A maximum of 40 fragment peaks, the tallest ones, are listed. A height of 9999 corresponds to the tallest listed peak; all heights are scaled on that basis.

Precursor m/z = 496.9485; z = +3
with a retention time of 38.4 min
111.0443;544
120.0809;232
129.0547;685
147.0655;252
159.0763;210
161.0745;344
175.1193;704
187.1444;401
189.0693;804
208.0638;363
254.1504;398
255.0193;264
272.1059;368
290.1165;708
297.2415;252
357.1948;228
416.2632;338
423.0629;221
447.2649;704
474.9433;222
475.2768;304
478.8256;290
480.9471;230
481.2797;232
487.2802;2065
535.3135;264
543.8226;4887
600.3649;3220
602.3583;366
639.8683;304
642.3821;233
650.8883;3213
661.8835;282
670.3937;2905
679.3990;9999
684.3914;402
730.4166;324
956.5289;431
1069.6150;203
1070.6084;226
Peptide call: MGTLLSRQSVQLR (prob. 99%)
PTMs: none
Formula: C62H113N21O19S
Mass error: -0.4 ppm
Matched intensity: 81%
Source protein: Tyrosine--tRNA ligase, mitochondrial (YARS2, Q9Y2Z4)
Location: 195-207
Interpreted peaks:
y12++: 679.40
y9++: 543.82
y10++: 600.36
y11++: 650.89
y12-H2O++: 670.39
y8++: 487.28
b2+: 189.07
b3+: 290.12
y1+: 175.12
y8-NH3+: 956.53
b3-H2O+: 272.11
y5+: 602.36
a2+: 161.07
y3+: 416.26
y6+: 730.42
y9-NH3++: 535.31
int. GT: 159.08
y9-NH3+: 1069.62

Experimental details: Taxon: Homo sapiens. Digestion protease: trypsin. The method of fragmentation was HCD.